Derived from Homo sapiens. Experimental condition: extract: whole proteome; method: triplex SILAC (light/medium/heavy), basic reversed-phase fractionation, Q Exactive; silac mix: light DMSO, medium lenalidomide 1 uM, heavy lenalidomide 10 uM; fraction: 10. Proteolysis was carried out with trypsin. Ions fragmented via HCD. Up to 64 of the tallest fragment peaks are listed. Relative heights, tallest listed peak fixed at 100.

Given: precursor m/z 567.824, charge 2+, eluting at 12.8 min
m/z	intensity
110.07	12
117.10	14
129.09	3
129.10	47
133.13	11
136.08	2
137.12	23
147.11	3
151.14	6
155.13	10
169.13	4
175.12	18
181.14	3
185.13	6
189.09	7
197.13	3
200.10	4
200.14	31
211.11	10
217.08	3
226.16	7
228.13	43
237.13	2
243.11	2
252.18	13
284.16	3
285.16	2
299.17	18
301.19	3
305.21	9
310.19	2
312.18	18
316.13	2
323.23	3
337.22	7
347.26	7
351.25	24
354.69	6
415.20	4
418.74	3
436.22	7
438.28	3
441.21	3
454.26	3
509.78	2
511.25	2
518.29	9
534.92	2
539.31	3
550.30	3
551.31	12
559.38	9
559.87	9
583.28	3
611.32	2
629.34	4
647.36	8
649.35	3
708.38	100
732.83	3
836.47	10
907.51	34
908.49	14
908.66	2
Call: VQAKPAVEHR (99%)
Modified residues: none | Elemental formula: C49H83N17O14 | Share of listed intensity explained: 50% | Bonds covered: 8 of 9 | Observed mass: 1133.633 Da
Annotated peaks: y1 at 175.12, y2 at 312.18, y3 at 441.21, y5 at 611.32, y6 at 708.38, y6++ at 354.69, y7 at 836.47, y7++ at 418.74, y8 at 907.51, y8++ at 454.26, y9++ at 518.29, b2 at 228.13, b3 at 299.17, y9-NH3++ at 509.78, b2-NH3 at 211.11, a2 at 200.14, int. QA at 200.10, immonium H at 110.07